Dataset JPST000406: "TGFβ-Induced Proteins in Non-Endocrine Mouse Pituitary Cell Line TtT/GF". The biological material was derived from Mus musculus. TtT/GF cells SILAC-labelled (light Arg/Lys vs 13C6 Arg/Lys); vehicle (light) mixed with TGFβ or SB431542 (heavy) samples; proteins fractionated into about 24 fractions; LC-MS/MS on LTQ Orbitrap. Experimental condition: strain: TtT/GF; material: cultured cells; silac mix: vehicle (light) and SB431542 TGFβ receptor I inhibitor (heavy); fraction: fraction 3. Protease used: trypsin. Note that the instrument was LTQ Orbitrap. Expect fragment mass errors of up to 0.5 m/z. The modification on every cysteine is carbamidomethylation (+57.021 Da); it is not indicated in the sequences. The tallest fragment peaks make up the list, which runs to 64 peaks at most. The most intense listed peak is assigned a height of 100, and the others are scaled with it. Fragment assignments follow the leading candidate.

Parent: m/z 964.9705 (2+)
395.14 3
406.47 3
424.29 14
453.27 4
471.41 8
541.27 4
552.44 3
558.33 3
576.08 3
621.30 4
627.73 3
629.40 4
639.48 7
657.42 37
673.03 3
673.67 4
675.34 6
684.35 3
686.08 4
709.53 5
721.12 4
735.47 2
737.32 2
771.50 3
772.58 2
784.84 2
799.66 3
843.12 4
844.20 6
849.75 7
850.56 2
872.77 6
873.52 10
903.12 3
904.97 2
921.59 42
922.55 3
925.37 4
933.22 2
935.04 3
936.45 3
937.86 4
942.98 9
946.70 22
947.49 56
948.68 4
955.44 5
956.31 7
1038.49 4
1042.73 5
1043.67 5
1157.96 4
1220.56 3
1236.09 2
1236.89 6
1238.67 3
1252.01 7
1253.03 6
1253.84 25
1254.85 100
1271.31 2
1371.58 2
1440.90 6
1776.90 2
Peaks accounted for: y3 +LEK(+6.02) at 395.14, y4 +Y at 558.33, y7 +TVD at 873.52, y9 +GL at 1043.67, y11 +PN at 1254.85, y12 +W at 1440.90, y12(2+) at 721.12, b7 at 675.34, b14 at 1371.58, b17 +YLE at 1776.90, y4-NH3 at 541.27, b6-H2O at 471.41, b7-H2O at 657.42, b10-H2O at 925.37, b11-H2O at 1038.49, b13-H2O at 1238.67
Best match: ETGSGGWPNGLTVDYLEK(+6.02) [very strong]
Molecular formula: C79[13C]6H127N21O30 | Calculated mass: 1927.9259 Da | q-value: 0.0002 | Source protein: Prolow-density lipoprotein receptor-related protein 1 (Lrp1, Q91ZX7) | Residues whose order the peaks leave open: E1-G6, P8-N9, G10-L11, T12-D14, L16-E17